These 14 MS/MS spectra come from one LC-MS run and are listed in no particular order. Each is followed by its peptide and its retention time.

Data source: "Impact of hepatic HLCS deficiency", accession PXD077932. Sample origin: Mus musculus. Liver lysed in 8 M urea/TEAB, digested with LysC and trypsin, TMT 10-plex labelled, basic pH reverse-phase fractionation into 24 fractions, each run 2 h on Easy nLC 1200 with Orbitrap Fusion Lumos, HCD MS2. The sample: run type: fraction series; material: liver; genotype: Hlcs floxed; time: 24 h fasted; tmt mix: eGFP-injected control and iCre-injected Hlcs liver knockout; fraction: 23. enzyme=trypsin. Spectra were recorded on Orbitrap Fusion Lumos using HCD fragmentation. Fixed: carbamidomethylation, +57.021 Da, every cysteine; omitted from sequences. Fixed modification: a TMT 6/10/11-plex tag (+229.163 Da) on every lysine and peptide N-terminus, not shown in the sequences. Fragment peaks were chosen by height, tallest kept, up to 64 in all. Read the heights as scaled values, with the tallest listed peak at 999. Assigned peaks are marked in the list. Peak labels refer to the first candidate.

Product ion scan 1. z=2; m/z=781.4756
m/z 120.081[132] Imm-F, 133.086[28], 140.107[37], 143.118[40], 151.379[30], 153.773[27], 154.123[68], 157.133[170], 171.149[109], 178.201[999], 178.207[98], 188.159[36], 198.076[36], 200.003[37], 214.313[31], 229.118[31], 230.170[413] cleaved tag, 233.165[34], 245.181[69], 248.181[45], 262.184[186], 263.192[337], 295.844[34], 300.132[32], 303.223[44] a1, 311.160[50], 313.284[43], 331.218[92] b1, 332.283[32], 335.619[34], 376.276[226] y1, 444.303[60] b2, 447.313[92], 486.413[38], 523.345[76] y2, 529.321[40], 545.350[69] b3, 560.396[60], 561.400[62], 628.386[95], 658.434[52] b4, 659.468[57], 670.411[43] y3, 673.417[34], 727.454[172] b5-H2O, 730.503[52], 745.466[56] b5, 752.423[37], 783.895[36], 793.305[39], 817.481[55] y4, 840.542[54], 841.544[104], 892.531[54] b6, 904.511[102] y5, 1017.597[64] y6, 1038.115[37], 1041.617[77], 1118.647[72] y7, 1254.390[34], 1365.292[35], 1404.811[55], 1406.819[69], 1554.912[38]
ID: TLTLSFFFK
Confidence in the match: near certain, 99%
RT: 79.1 min

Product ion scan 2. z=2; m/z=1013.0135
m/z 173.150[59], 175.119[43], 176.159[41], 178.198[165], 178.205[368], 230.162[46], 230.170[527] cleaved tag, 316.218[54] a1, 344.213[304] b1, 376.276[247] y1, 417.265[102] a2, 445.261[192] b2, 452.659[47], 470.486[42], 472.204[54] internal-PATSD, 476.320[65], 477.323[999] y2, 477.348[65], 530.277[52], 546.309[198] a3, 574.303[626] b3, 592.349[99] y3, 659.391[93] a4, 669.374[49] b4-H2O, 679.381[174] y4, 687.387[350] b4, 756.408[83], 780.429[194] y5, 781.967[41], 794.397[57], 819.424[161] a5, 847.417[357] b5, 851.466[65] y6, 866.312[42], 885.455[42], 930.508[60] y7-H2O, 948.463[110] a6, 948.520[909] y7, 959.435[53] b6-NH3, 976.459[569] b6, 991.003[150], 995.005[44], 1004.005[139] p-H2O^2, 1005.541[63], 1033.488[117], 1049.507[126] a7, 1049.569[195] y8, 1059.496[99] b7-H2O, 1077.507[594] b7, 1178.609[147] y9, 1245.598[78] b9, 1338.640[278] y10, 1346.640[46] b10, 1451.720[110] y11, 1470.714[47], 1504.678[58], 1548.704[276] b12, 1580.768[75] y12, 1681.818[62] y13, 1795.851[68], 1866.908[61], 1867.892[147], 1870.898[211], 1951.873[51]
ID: NTELCETPATSDTK
Confidence in the match: near certain, 99%
RT: 39.4 min

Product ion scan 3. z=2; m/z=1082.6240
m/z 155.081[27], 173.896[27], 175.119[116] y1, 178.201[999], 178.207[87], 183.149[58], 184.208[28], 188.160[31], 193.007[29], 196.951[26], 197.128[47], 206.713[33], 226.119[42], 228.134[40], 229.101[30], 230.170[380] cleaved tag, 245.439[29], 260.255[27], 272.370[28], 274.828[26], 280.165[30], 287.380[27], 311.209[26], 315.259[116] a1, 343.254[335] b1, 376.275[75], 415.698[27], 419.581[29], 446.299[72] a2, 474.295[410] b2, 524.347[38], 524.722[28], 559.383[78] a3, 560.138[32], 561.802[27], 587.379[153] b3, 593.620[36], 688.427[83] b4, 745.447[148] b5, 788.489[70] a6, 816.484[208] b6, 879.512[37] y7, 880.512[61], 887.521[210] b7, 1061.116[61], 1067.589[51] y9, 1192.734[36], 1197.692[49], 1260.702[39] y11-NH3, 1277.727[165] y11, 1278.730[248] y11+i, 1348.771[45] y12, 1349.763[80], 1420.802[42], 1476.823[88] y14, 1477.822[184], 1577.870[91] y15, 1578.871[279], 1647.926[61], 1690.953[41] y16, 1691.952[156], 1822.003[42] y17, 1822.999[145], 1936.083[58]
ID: LMITGAAPISTPVLTFFR
Confidence in the match: near certain, 99%
RT: 80.6 min

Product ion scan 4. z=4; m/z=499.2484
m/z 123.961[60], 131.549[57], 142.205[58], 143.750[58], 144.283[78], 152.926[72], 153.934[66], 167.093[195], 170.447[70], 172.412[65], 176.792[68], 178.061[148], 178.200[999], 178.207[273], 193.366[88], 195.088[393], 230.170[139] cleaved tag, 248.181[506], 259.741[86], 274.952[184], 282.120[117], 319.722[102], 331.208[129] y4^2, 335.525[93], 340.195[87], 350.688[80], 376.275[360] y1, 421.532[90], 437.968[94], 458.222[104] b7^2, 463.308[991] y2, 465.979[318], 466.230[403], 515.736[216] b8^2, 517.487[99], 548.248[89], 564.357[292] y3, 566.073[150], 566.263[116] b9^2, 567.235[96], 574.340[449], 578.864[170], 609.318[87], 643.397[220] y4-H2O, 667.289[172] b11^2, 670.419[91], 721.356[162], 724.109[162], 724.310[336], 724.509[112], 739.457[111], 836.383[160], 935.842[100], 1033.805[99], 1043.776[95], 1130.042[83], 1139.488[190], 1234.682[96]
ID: GHSTSTDDTSDPTSK
Confidence in the match: near certain, 99%
RT: 17.8 min

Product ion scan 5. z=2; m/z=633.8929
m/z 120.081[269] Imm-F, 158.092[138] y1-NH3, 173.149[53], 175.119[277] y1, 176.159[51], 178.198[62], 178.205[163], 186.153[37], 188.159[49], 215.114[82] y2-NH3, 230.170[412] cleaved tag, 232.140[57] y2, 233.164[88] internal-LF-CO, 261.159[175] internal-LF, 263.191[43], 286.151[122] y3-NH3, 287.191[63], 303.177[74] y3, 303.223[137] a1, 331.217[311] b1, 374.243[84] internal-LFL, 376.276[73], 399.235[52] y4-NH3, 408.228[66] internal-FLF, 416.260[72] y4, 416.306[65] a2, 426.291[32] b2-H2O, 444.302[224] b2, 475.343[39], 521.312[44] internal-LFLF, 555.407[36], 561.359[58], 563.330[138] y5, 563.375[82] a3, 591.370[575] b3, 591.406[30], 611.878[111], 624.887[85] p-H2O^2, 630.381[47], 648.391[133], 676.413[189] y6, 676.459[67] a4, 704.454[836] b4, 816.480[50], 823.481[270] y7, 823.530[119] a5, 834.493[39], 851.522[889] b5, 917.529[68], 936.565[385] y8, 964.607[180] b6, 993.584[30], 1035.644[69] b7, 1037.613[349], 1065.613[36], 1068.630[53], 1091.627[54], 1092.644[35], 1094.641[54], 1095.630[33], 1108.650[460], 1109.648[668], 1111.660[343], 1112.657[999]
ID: TLFLFIAGR
Confidence in the match: near certain, 99%
RT: 74.9 min

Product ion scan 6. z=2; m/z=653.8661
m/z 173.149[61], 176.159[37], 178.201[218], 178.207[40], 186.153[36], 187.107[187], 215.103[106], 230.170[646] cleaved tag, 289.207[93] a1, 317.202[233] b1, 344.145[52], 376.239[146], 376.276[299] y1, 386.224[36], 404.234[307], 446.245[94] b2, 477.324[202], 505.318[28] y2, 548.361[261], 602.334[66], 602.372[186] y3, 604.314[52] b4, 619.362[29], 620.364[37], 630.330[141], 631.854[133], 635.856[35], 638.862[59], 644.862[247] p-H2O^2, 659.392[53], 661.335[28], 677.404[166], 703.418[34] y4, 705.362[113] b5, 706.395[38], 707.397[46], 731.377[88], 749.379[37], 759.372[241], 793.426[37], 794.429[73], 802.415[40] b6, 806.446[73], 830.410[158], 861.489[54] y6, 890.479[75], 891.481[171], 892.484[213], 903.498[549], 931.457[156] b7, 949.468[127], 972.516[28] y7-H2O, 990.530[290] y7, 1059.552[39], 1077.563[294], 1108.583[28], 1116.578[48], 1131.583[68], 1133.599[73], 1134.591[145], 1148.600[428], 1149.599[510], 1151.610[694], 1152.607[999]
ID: SEGTTPEK
Confidence in the match: near certain, 99%
RT: 23.7 min

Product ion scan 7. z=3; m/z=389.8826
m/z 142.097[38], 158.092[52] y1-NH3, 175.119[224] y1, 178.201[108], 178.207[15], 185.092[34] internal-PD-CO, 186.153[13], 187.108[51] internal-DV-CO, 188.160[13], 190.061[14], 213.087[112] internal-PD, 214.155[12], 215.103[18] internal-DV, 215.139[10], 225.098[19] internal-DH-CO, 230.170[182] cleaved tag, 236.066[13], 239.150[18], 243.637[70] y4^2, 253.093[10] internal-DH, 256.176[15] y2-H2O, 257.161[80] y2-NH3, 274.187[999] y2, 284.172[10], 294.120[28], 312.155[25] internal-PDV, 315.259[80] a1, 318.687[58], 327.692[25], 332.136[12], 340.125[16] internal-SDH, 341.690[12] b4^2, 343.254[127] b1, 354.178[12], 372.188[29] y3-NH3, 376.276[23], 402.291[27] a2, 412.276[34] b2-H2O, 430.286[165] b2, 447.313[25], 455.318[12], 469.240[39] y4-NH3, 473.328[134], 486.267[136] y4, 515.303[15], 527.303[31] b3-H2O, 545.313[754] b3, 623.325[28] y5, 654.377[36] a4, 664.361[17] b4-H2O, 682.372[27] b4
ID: LSDHPDVR
Confidence in the match: near certain, 99%
RT: 27.5 min

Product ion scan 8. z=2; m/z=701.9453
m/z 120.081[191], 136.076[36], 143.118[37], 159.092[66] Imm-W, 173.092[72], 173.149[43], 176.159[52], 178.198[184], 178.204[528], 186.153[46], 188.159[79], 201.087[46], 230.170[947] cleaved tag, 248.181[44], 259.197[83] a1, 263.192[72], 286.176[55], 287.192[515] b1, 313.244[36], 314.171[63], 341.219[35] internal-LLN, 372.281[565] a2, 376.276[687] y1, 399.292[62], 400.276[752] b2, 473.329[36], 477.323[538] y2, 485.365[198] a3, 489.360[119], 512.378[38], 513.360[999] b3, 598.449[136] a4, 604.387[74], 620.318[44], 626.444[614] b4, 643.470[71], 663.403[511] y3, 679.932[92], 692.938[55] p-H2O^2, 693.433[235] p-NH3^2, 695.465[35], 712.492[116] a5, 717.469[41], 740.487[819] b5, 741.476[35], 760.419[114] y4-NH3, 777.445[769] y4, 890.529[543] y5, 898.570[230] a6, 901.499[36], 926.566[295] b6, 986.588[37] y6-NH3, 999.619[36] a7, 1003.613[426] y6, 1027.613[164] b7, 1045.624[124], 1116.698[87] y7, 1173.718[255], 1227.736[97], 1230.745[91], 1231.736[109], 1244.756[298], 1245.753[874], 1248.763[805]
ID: GILLNWTK
Confidence in the match: near certain, 99%
RT: 67.6 min

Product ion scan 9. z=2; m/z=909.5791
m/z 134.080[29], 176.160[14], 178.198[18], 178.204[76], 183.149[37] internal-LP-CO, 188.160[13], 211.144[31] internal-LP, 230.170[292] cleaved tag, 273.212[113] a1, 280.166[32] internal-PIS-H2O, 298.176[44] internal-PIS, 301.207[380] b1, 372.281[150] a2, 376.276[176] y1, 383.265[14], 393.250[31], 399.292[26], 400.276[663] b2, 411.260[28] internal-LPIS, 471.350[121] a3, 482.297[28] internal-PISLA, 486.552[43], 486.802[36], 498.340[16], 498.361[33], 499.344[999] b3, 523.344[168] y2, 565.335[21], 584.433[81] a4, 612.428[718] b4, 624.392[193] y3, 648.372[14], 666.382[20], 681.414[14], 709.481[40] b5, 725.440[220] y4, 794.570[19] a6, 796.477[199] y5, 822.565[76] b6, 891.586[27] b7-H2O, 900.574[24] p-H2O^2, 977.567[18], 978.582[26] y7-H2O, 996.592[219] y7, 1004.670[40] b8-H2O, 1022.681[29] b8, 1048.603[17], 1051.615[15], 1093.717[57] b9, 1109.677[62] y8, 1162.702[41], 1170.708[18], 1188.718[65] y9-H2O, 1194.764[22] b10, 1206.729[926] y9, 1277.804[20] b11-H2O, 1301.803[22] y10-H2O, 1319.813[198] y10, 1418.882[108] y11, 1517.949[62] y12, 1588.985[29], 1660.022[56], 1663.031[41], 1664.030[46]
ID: AVVLPISLATTFK
Confidence in the match: near certain, 99%
RT: 75.2 min

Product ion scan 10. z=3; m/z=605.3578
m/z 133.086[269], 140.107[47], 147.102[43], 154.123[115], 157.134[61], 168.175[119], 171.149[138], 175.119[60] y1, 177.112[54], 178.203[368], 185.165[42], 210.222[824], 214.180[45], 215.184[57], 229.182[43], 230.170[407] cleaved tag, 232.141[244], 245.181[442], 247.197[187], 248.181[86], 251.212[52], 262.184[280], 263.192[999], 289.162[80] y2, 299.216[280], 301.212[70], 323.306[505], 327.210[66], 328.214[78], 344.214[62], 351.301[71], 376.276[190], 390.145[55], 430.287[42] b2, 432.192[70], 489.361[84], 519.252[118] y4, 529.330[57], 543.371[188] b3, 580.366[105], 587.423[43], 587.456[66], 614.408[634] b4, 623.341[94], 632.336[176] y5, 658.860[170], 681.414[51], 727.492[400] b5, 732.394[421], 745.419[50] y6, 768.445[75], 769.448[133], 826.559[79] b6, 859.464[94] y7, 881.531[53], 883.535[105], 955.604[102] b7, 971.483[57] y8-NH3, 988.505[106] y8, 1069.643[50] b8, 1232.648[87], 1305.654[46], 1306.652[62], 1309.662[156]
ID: SLLAIVENLLTENR
Confidence in the match: near certain, 99%
RT: 82.0 min

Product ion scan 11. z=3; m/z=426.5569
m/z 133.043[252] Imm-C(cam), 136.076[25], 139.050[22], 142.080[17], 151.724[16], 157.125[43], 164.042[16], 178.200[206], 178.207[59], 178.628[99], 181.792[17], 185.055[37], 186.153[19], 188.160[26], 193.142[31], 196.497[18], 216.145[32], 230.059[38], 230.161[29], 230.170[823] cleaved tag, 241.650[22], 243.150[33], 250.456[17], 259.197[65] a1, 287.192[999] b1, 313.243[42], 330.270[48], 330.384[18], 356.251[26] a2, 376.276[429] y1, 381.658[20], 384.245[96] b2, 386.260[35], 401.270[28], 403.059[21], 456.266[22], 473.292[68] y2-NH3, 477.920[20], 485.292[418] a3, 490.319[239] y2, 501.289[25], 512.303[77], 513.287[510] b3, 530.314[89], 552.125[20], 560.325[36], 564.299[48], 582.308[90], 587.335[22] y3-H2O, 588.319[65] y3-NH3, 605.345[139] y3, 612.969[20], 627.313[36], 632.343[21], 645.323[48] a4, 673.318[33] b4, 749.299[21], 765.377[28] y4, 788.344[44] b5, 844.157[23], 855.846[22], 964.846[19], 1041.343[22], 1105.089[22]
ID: GPECDNK
Confidence in the match: near certain, 99%
RT: 22.2 min

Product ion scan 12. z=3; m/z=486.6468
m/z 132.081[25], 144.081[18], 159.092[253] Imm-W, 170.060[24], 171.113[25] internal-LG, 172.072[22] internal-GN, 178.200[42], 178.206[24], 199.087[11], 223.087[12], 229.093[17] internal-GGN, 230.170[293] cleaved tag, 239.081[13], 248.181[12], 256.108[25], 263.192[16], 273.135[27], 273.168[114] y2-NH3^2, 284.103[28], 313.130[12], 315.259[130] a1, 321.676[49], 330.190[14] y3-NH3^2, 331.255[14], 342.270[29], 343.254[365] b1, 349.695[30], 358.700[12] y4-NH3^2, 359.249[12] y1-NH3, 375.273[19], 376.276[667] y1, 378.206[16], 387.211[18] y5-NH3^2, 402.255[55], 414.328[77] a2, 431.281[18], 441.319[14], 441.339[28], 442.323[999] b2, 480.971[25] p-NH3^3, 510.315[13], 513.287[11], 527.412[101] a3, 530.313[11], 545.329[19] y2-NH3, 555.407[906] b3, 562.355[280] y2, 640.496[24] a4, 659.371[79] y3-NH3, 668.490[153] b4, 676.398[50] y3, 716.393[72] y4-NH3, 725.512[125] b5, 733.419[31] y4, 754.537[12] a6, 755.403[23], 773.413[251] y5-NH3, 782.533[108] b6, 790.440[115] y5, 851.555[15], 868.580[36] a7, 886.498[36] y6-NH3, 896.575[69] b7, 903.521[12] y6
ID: IVILGGNWK
Confidence in the match: near certain, 99%
RT: 68.4 min

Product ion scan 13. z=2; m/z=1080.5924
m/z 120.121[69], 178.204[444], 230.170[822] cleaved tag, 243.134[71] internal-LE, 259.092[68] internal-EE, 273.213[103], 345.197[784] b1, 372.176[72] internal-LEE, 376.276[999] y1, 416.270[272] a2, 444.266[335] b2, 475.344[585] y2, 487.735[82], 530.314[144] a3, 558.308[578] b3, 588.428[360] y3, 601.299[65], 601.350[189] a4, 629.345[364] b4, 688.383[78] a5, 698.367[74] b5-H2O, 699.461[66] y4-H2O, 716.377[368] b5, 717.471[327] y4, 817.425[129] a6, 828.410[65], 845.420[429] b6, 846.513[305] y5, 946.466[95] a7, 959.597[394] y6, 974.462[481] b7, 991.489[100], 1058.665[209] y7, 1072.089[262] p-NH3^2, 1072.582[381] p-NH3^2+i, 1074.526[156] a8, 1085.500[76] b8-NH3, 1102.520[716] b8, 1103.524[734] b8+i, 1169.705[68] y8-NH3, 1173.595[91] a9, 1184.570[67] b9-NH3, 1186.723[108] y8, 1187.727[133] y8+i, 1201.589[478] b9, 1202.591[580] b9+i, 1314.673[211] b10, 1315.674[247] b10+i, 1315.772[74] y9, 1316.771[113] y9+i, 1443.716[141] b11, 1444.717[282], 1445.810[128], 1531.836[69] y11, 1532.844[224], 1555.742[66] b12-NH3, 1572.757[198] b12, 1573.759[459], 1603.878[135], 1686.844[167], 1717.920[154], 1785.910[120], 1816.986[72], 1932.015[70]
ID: DVNASEEQVLEEIVK
Confidence in the match: near certain, 99%
RT: 69.3 min

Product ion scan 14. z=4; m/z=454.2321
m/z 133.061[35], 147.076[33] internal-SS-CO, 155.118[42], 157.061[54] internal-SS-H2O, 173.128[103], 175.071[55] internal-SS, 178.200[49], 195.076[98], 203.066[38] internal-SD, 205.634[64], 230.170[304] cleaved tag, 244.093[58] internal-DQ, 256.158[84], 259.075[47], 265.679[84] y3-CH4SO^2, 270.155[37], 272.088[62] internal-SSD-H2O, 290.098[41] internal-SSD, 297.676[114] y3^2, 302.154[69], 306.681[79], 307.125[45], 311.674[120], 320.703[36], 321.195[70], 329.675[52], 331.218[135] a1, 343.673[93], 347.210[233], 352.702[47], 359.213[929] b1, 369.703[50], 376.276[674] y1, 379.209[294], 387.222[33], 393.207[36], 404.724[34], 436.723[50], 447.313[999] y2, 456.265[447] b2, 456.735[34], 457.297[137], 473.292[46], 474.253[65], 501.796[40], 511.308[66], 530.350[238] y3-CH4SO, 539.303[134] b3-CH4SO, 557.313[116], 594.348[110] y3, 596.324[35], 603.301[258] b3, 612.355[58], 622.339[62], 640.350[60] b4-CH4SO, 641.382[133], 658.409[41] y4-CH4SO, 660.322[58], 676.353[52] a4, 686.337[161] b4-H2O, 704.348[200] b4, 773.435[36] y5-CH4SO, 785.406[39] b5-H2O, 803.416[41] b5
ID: EPM[+15.9949]TVSSDQM[+15.9949]AK
Confidence in the match: near certain, 99%
RT: 28.6 min